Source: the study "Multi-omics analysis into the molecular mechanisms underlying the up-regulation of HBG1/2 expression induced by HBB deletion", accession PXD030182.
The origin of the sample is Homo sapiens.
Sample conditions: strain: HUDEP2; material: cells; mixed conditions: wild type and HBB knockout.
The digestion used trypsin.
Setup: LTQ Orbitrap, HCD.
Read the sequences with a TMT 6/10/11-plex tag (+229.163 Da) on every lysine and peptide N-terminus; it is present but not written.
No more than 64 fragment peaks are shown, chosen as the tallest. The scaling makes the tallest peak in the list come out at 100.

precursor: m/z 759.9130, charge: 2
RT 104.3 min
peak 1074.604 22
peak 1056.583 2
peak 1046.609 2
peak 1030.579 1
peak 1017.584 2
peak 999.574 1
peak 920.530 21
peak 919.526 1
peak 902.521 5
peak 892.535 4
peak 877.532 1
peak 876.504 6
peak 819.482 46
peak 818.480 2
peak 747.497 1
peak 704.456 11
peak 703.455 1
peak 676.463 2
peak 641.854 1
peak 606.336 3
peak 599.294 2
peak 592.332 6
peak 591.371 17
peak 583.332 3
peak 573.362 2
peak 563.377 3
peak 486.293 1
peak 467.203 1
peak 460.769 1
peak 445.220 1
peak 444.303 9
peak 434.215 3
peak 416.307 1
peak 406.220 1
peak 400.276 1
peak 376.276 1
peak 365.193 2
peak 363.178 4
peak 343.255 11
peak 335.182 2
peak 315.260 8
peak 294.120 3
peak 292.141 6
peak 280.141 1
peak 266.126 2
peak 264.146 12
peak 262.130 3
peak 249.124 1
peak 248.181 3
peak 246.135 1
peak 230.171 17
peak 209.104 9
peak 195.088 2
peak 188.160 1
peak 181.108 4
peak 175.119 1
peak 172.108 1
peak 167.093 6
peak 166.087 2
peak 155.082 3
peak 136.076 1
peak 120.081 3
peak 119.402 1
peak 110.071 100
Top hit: ITFLDTPGHAAF (almost certain, 99%)
Calculated monoisotopic mass: 1517.8081 Da | Explained intensity: 84% | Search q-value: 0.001 | Protein match: Translation initiation factor IF-2, mitochondrial (MTIF2, P46199)
Ions assigned:
ion	m/z
H immonium	110.071
b(5)	819.482
b(8)	1074.604
b(6)	920.530
whole tag	230.171
b(3)	591.371
b(1)	343.255
b(4)	704.456
b(2)	444.303
HA internal	209.104
a(1)	315.260
PGH internal	292.141
GH-CO internal	167.093
b(6)-H2O	902.521
a(6)	892.535
PGHA internal	363.178
HA-CO internal	181.108
F immonium	120.081
a(3)	563.377
b(9)(2+)	606.336
PGHAA internal	434.215
PG internal	155.082
b(7)	1017.584
a(8)	1046.609
b(3)-H2O	573.362
a(4)	676.463
y(1)	166.087
GH internal	195.088
y(6)	599.294
GHA internal	266.126
HAA internal	280.141
y(4)	445.220
b(10)(2+)	641.854
b(7)-H2O	999.574
TF internal	249.124
a(2)	416.307